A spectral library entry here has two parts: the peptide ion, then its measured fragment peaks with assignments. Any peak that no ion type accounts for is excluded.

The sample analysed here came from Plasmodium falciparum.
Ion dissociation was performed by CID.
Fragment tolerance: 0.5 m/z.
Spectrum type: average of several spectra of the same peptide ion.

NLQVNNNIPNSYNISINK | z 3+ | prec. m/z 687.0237
455.66	18	b8^2+
461.35	8	y4
575.46	100	y10^2+
780.37	2	b7-NH3
797.33	13	b7
798.50	2	b7 M+1
800.09	17	b14^2+
802.79	3	y14^2+
851.42	2	y7
852.67	4	y15^2+
892.42	2	b8-H2O
893.42	12	b8-NH3
894.50	4	b8-NH3 M+1
910.35	25	b8
911.50	8	b8 M+1
1149.53	23	y10
1150.54	9	y10 M+1
Assignment confidence: near certain